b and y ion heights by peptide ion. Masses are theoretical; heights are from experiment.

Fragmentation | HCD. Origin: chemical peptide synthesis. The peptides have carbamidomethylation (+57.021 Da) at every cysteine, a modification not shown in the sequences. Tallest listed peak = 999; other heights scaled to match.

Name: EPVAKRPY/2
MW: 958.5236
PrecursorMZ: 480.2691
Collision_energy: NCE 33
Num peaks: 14
182.081 130 y1
227.103 40 b2
279.134 240 y2
317.687 160 y5++
367.221 100 y6++
389.732 260 b7++
415.748 270 y7++
435.235 460 y3
563.330 519 y4
634.367 999 y5
681.404 20 b6
733.436 470 y6
778.457 30 b7
830.488 20 y7

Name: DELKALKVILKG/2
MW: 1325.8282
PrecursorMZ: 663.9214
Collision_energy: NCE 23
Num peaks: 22
204.134 230 y2
245.077 100 b2
317.218 100 y3
358.161 70 b3
430.302 40 y4
485.345 60 y9++
486.256 20 b4
505.816 20 b9++
529.371 30 y5
541.887 280 y10++
557.293 50 b5
562.358 20 b10++
606.408 100 y11++
626.405 999 b11++
657.466 40 y6
670.377 80 b6
770.550 40 y7
841.587 140 y8
897.540 50 b8
969.682 40 y9
1010.624 90 b9
1123.708 160 b10

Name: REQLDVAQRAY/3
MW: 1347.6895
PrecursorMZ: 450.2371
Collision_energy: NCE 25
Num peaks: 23
182.081 100 y1
207.608 20 b3++
253.118 20 y2
264.150 30 b4++
269.143 10 y4++
286.151 40 b2
304.661 70 y5++
321.664 120 b5++
354.195 50 y6++
371.198 20 b6++
406.717 10 b7++
409.219 80 y3
414.210 360 b3
527.294 140 b4
537.278 569 y4
548.797 60 b9++
584.315 70 b10++
608.315 859 y5
642.321 999 b5
707.383 270 y6
741.389 280 b6
812.426 40 b7
822.410 130 y7

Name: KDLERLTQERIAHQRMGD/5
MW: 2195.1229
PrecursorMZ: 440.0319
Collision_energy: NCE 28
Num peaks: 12
134.045 545 y1
191.066 91 y2
303.637 182 y5++
322.107 91 y3
372.166 182 y6++
478.208 363 y4
485.276 545 b12+++
530.962 182 b13+++
606.266 999 y5
613.980 636 y15+++
651.674 91 y16+++
721.352 91 y12++

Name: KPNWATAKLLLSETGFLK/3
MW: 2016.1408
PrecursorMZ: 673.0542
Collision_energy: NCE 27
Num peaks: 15
147.113 428 y1
260.197 143 y2
505.793 714 b9++
562.335 856 b10++
565.334 143 y5
618.877 428 b11++
694.377 143 y6
769.399 428 b7
781.409 856 y7
879.483 143 b16++
894.493 999 y8
897.494 285 b8
945.030 285 y17++
1007.577 571 y9
1120.661 143 y10

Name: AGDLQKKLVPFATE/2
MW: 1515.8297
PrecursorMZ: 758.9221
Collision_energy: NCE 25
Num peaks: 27
148.060 100 y1
244.093 120 b3
249.108 220 y2
320.145 60 y3
357.177 80 b4
467.214 30 y4
485.235 90 b5
525.819 30 b10++
564.266 999 y5
580.837 20 y10++
599.353 180 b11++
613.330 40 b6
634.872 450 b12++
637.379 100 y11++
663.335 100 y6
685.396 410 b13++
694.893 60 y12++
723.404 50 y13++
741.425 140 b7
854.509 130 b8
904.514 80 y8
953.578 889 b9
1032.609 80 y9
1050.631 30 b10
1160.667 40 y10
1197.699 60 b11
1268.736 90 b12

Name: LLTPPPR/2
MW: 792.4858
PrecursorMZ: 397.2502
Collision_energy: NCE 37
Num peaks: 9
175.119 320 y1
227.175 330 b2
233.642 320 y4++
272.172 260 y2
328.223 20 b3
369.224 999 y3
466.277 969 y4
567.325 390 y5
680.409 60 y6

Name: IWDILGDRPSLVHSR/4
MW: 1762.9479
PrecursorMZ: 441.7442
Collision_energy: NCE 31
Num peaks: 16
175.119 50 y1
200.109 30 y3++
262.151 30 y2
300.171 30 b2
398.227 20 y7++
399.210 70 y3
412.898 20 y11+++
415.198 40 b3
476.278 150 y8++
498.278 40 y4
533.791 30 y9++
562.302 569 y10++
618.844 999 y11++
675.386 300 y12++
732.900 360 y13++
795.447 80 y7

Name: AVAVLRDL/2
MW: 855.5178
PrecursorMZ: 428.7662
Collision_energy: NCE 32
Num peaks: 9
132.102 40 y1
171.113 270 b2
242.150 70 b3
403.230 60 y3
516.314 230 y4
615.382 220 y5
686.420 999 y6
725.430 20 b7
785.488 20 y7